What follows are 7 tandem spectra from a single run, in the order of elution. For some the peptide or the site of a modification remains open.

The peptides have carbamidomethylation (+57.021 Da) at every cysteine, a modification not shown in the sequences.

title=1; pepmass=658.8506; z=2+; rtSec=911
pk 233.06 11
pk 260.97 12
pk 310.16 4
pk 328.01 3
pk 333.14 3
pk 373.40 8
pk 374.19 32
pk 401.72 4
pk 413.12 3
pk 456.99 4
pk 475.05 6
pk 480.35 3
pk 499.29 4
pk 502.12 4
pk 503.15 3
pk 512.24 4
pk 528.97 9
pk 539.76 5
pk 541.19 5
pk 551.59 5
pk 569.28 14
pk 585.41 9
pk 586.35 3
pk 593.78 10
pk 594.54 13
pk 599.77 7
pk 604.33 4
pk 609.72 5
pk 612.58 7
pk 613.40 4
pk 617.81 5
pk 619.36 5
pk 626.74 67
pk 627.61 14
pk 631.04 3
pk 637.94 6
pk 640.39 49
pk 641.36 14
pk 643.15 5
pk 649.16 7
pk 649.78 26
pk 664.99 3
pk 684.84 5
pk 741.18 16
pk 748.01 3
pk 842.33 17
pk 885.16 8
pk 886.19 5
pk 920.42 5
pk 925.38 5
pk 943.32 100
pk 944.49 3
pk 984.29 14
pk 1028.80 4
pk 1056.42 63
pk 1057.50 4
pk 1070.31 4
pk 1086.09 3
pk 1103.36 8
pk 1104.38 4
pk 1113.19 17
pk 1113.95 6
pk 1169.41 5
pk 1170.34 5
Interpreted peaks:
mz,ion
333.14,y3
569.28,y5
640.39,y6
741.18,y7
842.33,y8
943.32,y9
1056.42,y10
528.97,y10(2+)
1169.41,y11
585.41,y11(2+)
260.97,b2
374.19,b3
475.05,b4
885.16,b8
984.29,b9
1113.19,b10
1170.34,b11
925.38,y9-H2O
456.99,b4-H2O
233.06,a2
649.78,precursor-H2O(2+)
641.36,y6 iso1
886.19,b8 iso1
944.49,y9 iso1
1057.50,y10 iso1
Rank 1: M(ox)IITTTAHVEGK 99%
Mods: oxidation on M1; Precursor mass error: +4.6 ppm; Protein's organism: Trichococcus patagoniensis; Precursor neutral mass: 1315.687 Da; Order taken from the database: none

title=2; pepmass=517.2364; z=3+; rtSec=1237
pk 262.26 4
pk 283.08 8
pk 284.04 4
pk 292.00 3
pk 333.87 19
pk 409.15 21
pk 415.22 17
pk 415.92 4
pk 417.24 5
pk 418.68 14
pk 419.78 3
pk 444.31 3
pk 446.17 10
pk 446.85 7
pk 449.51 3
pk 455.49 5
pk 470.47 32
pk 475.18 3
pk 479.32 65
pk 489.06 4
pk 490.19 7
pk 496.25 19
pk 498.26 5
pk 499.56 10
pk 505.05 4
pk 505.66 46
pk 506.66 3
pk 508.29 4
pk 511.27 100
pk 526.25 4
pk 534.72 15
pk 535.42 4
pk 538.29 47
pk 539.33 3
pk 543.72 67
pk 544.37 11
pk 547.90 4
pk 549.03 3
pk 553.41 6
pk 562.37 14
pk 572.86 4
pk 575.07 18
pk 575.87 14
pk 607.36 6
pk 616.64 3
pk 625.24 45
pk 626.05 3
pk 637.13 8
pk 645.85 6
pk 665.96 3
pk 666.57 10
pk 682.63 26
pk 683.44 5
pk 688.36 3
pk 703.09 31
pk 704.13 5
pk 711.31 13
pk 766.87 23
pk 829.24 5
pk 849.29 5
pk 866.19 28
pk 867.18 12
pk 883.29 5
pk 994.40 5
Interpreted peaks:
mz,ion
262.26,y2
409.15,y3
538.29,y4
666.57,y5
333.87,y5(2+)
415.22,y6(2+)
479.32,y7(2+)
543.72,y8(2+)
625.24,y9(2+)
682.63,y10(2+)
711.31,y11(2+)
688.36,b11(2+)
470.47,y7-H2O(2+)
534.72,y8-H2O(2+)
283.08,b3-H2O
446.17,b4-H2O
575.07,b5-H2O
562.37,b9-H2O(2+)
511.27,precursor-H2O(3+)
539.33,y4 iso1
Rank 1: QGDYEQYKEFSR 99%
Mods: none; Precursor mass error: +1.9 ppm; Protein's organism: Trichococcus patagoniensis; Precursor neutral mass: 1548.687 Da; Order taken from the database: none

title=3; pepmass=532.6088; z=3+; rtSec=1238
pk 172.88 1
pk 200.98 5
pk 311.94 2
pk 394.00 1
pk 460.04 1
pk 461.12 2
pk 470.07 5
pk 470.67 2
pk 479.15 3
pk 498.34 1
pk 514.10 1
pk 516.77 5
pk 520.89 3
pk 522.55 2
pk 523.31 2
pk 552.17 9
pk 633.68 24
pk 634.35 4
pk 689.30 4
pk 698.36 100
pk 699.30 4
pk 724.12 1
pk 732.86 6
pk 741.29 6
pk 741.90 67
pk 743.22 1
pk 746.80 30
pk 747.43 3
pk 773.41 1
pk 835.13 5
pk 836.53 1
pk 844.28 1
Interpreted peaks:
mz,ion
773.41,y6
516.77,y8(2+)
552.17,y9(2+)
633.68,y10(2+)
698.36,y11(2+)
741.90,y12(2+)
200.98,b2
689.30,y11-H2O(2+)
732.86,y12-H2O(2+)
Rank 1: LSEYAMQLQEKQK 99%
Mods: none; Precursor mass error: +1.3 ppm; Protein's organism: Trichococcus patagoniensis; Precursor neutral mass: 1594.805 Da; Order taken from the database: M6-Q7, L8-K13

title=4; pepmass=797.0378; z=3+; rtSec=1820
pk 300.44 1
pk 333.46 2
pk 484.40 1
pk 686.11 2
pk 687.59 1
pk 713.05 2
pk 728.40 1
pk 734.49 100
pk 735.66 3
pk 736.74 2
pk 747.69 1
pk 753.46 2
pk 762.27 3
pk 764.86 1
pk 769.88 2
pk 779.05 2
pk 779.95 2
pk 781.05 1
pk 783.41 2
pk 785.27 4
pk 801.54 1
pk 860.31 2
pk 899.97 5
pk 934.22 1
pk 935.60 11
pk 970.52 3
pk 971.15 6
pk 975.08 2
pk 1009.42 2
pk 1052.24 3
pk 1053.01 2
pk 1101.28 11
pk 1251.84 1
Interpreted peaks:
mz,ion
899.97,y17(2+)
935.60,y18(2+)
1052.24,y20(2+)
1101.28,y21(2+)
734.49,y21(3+)
Rank 1: STPYAAQM(ox)AAEAAAKVSM(ox)ENGMK 35%; alternatively STPYAAQM(ox)AAEAAAKVSMENGM(ox)K 30%; alternatively STPYAAQMAAEAAAKVSM(ox)ENGM(ox)K 25%
Protein's organism: Trichococcus patagoniensis; Precursor neutral mass: 2388.092 Da

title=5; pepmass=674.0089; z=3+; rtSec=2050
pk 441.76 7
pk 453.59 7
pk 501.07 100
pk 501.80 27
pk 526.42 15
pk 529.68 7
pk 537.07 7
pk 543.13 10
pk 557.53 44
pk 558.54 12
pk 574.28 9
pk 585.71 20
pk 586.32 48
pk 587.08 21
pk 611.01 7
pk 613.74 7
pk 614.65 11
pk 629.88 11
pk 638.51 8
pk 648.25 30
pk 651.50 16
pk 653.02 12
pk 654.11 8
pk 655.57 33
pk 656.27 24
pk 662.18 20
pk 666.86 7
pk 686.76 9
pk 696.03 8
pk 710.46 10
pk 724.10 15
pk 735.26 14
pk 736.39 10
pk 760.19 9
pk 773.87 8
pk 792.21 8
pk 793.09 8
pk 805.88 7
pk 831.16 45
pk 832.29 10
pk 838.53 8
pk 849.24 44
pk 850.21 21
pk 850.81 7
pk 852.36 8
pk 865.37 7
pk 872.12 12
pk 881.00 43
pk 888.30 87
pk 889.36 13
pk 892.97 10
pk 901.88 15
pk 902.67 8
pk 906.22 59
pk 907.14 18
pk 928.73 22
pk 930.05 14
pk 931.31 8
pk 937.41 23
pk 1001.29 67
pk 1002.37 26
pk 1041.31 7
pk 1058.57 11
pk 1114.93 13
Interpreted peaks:
mz,ion
648.25,y6
792.21,y8
849.24,y9
906.22,y10
453.59,y10(2+)
1001.29,b9
557.53,b10(2+)
586.32,b11(2+)
614.65,b12(2+)
686.76,b14(2+)
901.88,b18(2+)
937.41,b19(2+)
892.97,b18-H2O(2+)
501.07,b9(2+) or y11-H2O(2+)
735.26,y7 or b15(2+)
850.21,y9 iso1
907.14,y10 iso1
1002.37,b9 iso1
Rank 1: DFKPDTIIAIGGGSPM(ox)DAAK 90%
Mods: oxidation on M16; Precursor mass error: +3.3 ppm; Protein's organism: Trichococcus patagoniensis; Precursor neutral mass: 2019.005 Da; Order taken from the database: D1-A9, G13-S14, P15-A18

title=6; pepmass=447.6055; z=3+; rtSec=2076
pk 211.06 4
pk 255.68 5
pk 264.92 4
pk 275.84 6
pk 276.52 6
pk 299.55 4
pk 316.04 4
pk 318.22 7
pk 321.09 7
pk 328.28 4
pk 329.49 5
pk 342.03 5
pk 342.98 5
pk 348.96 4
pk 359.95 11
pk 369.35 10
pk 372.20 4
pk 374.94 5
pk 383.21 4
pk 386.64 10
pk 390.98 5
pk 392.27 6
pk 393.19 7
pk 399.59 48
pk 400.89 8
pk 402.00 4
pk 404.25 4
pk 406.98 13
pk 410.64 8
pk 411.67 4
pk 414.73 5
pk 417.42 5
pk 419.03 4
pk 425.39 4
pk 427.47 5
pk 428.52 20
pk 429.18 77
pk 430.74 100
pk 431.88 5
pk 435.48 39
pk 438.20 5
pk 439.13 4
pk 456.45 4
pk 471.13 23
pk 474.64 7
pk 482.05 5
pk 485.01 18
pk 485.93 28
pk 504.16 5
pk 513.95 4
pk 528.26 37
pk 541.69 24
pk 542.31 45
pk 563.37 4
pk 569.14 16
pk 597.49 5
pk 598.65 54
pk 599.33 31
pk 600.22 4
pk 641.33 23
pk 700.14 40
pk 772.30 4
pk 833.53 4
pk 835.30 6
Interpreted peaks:
mz,ion
471.13,y4
528.26,y5
641.33,y6
321.09,y6(2+)
772.30,y7
386.64,y7(2+)
569.14,b5
700.14,b6
406.98,b7(2+)
435.48,b8(2+)
541.69,y10-NH3(2+) or y10-H2O(2+)
Rank 1: KIDVLMLGPQVK 98%
Mods: none; Precursor mass error: +3.7 ppm; Precursor neutral mass: 1339.795 Da; Order taken from the database: K1-L5, P9-K12

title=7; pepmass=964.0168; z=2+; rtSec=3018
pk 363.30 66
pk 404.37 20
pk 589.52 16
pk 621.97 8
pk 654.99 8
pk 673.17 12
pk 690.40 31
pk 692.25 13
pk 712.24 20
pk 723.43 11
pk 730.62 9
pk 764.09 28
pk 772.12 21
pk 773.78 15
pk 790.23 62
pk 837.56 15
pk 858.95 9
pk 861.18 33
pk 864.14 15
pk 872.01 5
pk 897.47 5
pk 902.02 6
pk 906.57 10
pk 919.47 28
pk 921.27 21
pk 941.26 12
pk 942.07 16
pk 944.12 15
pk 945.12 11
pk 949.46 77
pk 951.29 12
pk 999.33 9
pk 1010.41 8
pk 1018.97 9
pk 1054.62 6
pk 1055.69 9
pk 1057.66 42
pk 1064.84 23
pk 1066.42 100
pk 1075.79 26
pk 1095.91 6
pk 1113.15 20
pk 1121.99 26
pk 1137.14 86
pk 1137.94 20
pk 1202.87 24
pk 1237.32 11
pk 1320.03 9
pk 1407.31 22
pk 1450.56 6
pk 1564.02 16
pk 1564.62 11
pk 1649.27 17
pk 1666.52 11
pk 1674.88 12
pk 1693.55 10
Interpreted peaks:
mz,ion
363.30,y3
589.52,y5
690.40,y6
837.56,y7
951.29,y8
1066.42,y9
1137.14,y10
790.23,b7
861.18,b8
1237.32,b11
1564.62,b14
673.17,b6-H2O or y6-NH3
1137.94,y10 iso1
Rank 1: VYVTEVVADNFTLLESK 99%
Mods: none; Precursor mass error: +10.6 ppm; Protein's organism: Trichococcus patagoniensis; Precursor neutral mass: 1926.019 Da; Order taken from the database: V1-V7, E15-K17

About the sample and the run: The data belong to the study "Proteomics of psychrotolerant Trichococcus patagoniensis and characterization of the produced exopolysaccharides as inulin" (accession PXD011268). The material is from Trichococcus patagoniensis. The study examines cold adaptation in the psychrotolerant bacterium Trichococcus patagoniensis, which grows best at 30 °C but can grow below 0 °C and produces exopolysaccharide in the cold. Proteomes of cells grown at 0 °C and 30 °C were compared in quadruplicate cultures. Each sample was split into 4 gel slices, and the exopolysaccharide was characterised. Protein digestion was performed with trypsin. Acquisition: CID on LTQ Orbitrap. Fragment masses are of low resolution, good to about 0.5 m/z.